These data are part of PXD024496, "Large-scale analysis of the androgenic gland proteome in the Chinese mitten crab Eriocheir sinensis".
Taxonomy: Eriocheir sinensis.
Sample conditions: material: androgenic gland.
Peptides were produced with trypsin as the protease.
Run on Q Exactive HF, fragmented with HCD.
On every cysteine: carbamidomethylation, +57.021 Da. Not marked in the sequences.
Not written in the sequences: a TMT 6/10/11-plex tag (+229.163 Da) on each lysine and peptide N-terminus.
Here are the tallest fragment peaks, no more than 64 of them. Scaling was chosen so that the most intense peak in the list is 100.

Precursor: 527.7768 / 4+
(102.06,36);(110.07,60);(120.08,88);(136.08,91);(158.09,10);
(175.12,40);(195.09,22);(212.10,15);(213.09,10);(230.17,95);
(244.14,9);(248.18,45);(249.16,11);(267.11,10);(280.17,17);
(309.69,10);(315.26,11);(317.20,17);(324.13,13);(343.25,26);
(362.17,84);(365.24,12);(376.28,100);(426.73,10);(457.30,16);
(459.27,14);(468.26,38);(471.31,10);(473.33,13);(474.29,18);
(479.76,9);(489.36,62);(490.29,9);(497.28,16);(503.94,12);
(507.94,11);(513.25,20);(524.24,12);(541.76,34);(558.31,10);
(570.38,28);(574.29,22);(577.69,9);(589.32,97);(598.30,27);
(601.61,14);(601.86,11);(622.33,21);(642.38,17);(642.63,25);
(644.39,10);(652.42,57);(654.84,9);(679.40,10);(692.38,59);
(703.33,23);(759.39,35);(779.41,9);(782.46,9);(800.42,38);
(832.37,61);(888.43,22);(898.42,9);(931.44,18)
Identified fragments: 102.06 imm. E | 110.07 imm. H | 136.08 imm. Y | 158.09 y1-NH3 | 175.12 y1 | 230.17 tag ion | 315.26 a1 | 324.13 int GHE | 343.25 b1 | 459.27 y4 | 474.29 b2 | 513.25 y8(2+) | 541.76 y9(2+) | 589.32 b3 | 598.30 y10(2+) | 622.33 y5 | 654.84 y11(2+) | 759.39 y6 | 800.42 b5 | 888.43 y7
Candidate: IMDPNIIGHEHYNVAR
P(correct): 99%
Other contenders: n/a
Monoisotopic mass: 2107.0836 Da; Explained intensity: 40%; Measured neutral mass: 2107.078 Da